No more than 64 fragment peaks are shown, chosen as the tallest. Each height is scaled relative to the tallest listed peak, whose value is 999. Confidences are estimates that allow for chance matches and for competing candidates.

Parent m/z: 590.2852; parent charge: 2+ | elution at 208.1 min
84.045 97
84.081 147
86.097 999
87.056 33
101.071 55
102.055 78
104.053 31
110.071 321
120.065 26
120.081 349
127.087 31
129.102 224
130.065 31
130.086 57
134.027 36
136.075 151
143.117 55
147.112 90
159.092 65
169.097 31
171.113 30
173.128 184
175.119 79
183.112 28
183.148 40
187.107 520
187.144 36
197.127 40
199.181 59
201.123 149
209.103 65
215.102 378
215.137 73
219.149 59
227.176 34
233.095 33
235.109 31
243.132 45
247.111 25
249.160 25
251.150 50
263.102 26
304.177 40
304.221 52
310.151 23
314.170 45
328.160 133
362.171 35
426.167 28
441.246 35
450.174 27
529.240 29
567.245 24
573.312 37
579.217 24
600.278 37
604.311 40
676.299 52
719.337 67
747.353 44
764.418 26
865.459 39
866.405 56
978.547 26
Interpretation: DVVFDYLHAT
Estimated probability: 99%
Competing matches: -
Elemental formula: C55H78N12O17
Calculated monoisotopic mass: 1178.5608 Da
Intensity explained: 60%
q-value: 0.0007
Peptide ends: one end was not made by the enzyme
Matched peaks: 86.097 = imm(L/I), 102.055 = y1-H2O, 110.071 = imm(H), 120.065 = y1, 120.081 = imm(F), 136.075 = imm(Y), 187.107 = a2, 209.103 = int(HA), 215.102 = b2, 235.109 = int(FD-CO), 251.150 = int(LH), 263.102 = int(FD), 310.151 = y3-H2O, 314.170 = b3, 328.160 = y3, 362.171 = int(VFD), 426.167 = int(FDY), 441.246 = y4, 529.240 = int(DYLH), 604.311 = y5, 719.337 = y6, 866.405 = y7

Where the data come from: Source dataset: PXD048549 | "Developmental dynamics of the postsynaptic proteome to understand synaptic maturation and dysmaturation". Organisms in this study: Callithrix jacchus and Mus musculus. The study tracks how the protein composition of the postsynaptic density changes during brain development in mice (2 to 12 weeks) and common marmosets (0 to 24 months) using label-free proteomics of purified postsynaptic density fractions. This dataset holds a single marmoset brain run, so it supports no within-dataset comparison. Postsynaptic density purified by differential and sucrose gradient centrifugation; reduction, carboxymethylation, desalting, trypsin digestion; nano-LC C18 250 min gradient on Q Exactive HF-X, positive mode, top-10 data-dependent acquisition, label-free quantification. Conditions of this sample: health: normal; time: adult; extract: postsynaptic density fraction. The sample was digested using trypsin. For these measurements the instrument was Q Exactive HF-X and fragmentation was done by HCD.